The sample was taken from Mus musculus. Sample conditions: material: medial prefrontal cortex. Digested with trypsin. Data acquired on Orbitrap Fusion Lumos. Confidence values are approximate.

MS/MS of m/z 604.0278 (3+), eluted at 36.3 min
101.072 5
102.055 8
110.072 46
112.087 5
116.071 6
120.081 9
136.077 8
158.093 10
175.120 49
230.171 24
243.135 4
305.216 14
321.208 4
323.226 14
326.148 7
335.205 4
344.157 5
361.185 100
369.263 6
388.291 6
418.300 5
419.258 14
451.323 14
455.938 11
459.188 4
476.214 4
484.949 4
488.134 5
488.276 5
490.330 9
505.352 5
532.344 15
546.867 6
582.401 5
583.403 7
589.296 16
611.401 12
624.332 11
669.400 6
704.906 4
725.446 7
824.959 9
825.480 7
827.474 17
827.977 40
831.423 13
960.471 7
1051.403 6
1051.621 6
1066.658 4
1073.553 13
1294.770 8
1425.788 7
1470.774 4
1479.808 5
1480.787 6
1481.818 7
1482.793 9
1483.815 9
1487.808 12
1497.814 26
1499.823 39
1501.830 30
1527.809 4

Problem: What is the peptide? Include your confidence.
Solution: (+304.21)-K(+304.21)IELELDGER
Match probability: 99%

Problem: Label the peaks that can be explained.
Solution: 102.055: imm(E); 112.087: imm(R-NH3); 158.093: y1-NH3; 175.120: y1; 305.216: tag ion; 344.157: y3-NH3; 361.185: y3; 369.263: b1 2+; 459.188: y4-NH3; 476.214: y4; 490.330: b3 2+; 546.867: b4 2+; 589.296: y5; 725.446: b7 2+; 831.423: y7; 960.471: y8; 1073.553: y9

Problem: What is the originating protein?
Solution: Diacylglycerol kinase epsilon (Dgke, Q9R1C6), residues 423 to 432.